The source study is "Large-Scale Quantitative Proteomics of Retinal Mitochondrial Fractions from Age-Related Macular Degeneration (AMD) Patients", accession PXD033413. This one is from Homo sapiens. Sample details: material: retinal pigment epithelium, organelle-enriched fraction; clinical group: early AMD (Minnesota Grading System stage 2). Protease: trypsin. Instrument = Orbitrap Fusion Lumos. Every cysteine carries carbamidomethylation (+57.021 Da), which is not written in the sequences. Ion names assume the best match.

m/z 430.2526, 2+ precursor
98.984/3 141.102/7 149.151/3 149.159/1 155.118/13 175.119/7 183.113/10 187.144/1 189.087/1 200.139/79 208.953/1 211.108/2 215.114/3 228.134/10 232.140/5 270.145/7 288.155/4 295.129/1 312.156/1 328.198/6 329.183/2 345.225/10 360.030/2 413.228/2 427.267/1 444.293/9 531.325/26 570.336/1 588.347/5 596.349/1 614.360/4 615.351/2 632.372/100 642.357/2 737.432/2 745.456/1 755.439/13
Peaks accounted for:
y1 +R	175.119
y2 +G	232.140
y3 +L	345.225
y4 +V	444.293
y5 +S	531.325
y6 +T	632.372
y7 +I	745.456
b2 +NI	228.134
b3 +T	329.183
y2-NH3	215.114
y3-NH3	328.198
y4-NH3	427.267
y6-H2O	614.360
y6-NH3	615.351
b2-NH3	211.108
b3-NH3	312.156
a2	200.139
internal TS	189.087
internal TSV-H2O	270.145
internal TSV	288.155
Rank 1: NITSVLGR (99%)
PTMs: none | Precursor mass error: -1.9 ppm | Intensity explained: 80% | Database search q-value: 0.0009 | Protein: Retinol dehydrogenase 5 (RDH5, Q92781) | Residues: 160-167 | Organism: Homo sapiens | Precursor neutral mass: 858.491 Da | Specificity: one end was not made by the enzyme